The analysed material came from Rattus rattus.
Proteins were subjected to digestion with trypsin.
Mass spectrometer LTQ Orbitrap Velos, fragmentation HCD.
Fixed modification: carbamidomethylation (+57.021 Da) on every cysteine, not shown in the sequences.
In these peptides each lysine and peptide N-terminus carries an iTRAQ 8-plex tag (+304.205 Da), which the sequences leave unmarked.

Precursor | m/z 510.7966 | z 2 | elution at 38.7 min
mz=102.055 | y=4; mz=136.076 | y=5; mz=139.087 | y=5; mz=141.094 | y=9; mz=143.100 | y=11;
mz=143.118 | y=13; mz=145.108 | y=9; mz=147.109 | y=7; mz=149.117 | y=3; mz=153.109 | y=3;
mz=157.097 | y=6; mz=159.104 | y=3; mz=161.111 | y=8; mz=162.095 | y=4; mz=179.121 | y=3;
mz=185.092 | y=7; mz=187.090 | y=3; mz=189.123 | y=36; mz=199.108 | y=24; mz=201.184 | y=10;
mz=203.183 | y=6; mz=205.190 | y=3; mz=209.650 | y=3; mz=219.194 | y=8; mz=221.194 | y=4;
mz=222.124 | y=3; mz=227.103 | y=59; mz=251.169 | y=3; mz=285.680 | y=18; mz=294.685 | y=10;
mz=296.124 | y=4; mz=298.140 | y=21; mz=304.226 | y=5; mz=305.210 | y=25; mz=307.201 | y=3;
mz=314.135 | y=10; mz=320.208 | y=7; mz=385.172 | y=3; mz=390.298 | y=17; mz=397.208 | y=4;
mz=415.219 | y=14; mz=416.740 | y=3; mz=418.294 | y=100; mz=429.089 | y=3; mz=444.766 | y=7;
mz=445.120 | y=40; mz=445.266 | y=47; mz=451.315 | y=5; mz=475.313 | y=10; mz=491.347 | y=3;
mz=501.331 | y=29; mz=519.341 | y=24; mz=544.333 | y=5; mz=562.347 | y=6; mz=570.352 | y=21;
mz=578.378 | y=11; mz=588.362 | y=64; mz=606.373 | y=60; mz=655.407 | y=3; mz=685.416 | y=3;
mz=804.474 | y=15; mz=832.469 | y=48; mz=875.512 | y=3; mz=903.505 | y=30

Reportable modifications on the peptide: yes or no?
No modifications to list.

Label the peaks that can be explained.
- y2 +AV, 189.123
- y4 +PE, 415.219
- b1 +I, 418.294
- b2 +T, 519.341
- b3 +S, 606.373
- b5 +PE, 832.469
- b6 +A, 903.505
- y4-H2O, 397.208
- b2-H2O, 501.331
- b3-H2O, 588.362
- b4-H2O, 685.416
- a1, 390.298
- a2, 491.347
- a3, 578.378
- a5, 804.474
- a6, 875.512
- int. SP-CO, 157.097
- int. SP, 185.092
- int. PE-CO, 199.108
- int. PE, 227.103
- int. SPE-H2O, 296.124
- int. PEA, 298.140
- int. SPE, 314.135
- int. SPEA, 385.172
- imm. E, 102.055
- tag ion, 305.210

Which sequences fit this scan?
* ITSPEAV - 99%

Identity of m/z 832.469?
m/z 832.469 = b5; the first 5 residues (ITSPE), charge 1+.

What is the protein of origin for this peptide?
Large ribosomal subunit protein bL9m (Mrpl9, Q641X9, Rattus norvegicus), residues 256 to 262; the same sequence is also encoded elsewhere (other genes: 4).

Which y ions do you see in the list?
y2 and y4.